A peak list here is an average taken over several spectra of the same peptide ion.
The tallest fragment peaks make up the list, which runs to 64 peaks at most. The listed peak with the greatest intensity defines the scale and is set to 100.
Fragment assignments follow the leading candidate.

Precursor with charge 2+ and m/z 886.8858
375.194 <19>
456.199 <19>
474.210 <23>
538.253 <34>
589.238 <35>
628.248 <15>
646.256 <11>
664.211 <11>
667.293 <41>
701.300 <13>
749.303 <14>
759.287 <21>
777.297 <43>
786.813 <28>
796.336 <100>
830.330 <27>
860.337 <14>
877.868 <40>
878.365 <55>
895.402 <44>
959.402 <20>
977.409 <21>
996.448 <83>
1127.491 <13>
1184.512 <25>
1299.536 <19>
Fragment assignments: 375.194: y3 +EAR | 538.253: y4 +Y | 667.293: y5 +E | 796.336: y6 +E | 895.402: y7 +V | 996.448: y8 +T | 1127.491: y9 +M | 1184.512: y10 +G | 1299.536: y11 +D | 786.813: y14^2 +GSE | 830.330: y15^2 +S | 474.210: b5 | 589.238: b6 +D | 646.256: b7 +G | 777.297: b8 +M | 977.409: b10 +TV | 749.303: y13-18^2 | 456.199: b5-18 | 628.248: b7-18 | 759.287: b8-18 | 860.337: b9-18 | 959.402: b10-18 | 877.868: precursor-18^2 | 878.365: precursor-18^2 13C
Sequences that fit:
#1 LSGSEDGMTVEEYEAR (99%)
Elemental formula: C72H113N19O31S
Theoretical neutral mass: 1771.7571 Da
Residues the ladder does not order: G3-E5, E14-R16

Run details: The analysed material came from Zea mays. The fragmentation method was CID.